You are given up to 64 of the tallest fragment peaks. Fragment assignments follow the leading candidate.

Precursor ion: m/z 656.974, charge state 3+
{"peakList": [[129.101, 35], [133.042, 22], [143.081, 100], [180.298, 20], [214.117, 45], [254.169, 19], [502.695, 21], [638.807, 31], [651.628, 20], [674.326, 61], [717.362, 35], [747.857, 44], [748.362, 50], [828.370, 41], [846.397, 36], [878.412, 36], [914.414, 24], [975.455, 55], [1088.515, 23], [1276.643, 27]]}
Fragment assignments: 133.042 immonium C(cam), 143.081 b(2), 214.117 b(3), 638.807 y(11)++, 674.326 y(12)++, 717.362 y(6), 747.857 y(13)++, 748.362 y(13)++ isotope, 846.397 y(7), 975.455 y(8), 1088.515 y(9)
Sequences that fit:
* AAATC(+57.02)FASTIEEGNQKDR [confident, 99%]
Modified residues: carbamidomethylation on C5
Formula: C80H129N25O31S
Matched intensity: 67%
Bonds covered: 9 of 17
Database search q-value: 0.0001
Order taken from the database: T4-C5, S8-T9, G13-R18

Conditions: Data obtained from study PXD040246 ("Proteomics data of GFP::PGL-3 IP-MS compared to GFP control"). Sample source (organism): Caenorhabditis elegans. Peptides were generated by digestion with trypsin. The instrument was Orbitrap Exploris 480, and the fragmentation method was HCD.